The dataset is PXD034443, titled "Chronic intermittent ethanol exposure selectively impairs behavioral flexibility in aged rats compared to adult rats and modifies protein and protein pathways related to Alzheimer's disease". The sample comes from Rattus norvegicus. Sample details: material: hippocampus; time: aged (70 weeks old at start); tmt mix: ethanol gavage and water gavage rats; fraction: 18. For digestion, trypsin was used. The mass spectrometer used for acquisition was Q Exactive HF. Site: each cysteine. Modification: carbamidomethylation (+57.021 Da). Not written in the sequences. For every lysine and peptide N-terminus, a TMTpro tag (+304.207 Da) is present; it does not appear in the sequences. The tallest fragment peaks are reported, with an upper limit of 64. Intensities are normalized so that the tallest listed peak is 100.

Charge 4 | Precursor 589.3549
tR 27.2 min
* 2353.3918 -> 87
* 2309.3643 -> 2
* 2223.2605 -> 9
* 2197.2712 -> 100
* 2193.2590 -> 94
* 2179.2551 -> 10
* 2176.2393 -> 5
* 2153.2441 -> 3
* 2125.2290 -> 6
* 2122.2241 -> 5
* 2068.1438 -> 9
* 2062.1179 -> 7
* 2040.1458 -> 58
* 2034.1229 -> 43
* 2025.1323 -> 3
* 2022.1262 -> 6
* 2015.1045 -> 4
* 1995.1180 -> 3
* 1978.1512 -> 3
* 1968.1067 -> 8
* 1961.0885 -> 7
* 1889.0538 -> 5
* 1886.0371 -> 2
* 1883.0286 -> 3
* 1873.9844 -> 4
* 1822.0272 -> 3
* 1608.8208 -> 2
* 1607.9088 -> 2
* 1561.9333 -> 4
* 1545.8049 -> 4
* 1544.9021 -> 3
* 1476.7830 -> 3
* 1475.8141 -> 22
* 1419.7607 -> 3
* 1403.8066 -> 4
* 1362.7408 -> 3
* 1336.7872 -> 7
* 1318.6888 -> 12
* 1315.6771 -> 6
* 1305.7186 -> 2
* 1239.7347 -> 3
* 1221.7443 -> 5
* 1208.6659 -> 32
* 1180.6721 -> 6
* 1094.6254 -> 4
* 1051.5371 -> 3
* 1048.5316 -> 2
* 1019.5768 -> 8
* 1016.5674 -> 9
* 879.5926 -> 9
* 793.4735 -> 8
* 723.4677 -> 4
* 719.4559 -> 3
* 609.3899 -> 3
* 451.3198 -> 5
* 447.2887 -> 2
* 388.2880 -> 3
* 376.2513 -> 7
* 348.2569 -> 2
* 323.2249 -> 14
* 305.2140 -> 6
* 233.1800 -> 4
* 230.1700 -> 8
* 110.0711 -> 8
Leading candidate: AAKPGSTPSRPSSAK, probability 90%
PTMs: only the fixed ones | Elemental formula: C84[13C]21H179N23[15N]6O30 | Precursor error: +0.2 ppm | Cleavage: one end was not made by the enzyme | Order not fixed by the main ion series: P4-T7, P8-R10, P11-S12, S13-A14
Annotation: {"y1": 451.3198, "y3": 609.3899, "y5": 793.4735, "y12": 1475.8141, "b1": 376.2513, "b2": 447.2887, "b3": 879.5926, "b7": 1221.7443, "b10": 1561.9333, "y7-NH3": 1019.5768, "b10-NH3": 1544.9021, "a1": 348.2569, "cleaved tag": 305.2140}